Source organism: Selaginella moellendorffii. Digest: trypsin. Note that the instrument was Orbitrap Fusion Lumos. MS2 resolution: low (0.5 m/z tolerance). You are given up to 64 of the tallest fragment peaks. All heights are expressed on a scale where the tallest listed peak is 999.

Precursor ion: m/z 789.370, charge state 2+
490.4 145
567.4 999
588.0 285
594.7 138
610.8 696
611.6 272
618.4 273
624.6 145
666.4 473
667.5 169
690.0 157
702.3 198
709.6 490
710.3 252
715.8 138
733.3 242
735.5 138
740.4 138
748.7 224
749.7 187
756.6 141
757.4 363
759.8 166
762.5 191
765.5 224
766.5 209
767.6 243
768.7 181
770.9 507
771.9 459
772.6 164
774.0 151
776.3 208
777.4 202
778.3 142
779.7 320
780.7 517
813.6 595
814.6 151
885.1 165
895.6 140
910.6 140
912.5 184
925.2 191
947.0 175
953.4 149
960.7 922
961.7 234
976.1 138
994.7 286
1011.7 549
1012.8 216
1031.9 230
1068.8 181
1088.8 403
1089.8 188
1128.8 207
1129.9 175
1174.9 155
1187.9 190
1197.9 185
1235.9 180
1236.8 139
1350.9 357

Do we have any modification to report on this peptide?
Yes. Modification(s): oxidation on M12.

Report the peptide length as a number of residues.
13 residues in total.

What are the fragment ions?
| m/z | ion |
|---|---|
| 567.4 | y5 |
| 666.4 | y6 |
| 813.6 | y7 |
| 960.7 | y8 |
| 1088.8 | y9 |
| 1350.9 | y11 |
| 490.4 | b4 |
| 618.4 | b5 |
| 765.5 | b6 |
| 912.5 | b7 |
| 1011.7 | b8 |
| 1068.8 | b9 |
| 1197.9 | b10 |
| 895.6 | b7-NH3 |
| 994.7 | b8-NH3 |
| 780.7 | precursor-H2O^2 |
| 667.5 | y6+i |
| 814.6 | y7+i |
| 961.7 | y8+i |
| 1012.8 | b8+i |
| 1089.8 | y9+i |

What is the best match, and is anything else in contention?
LNDFQFFVGESM[Oxidation]K (99%)

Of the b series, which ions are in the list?
b4, b5, b6, b7, b8, b9 and b10.

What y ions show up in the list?
y5, y6, y7, y8, y9 and y11.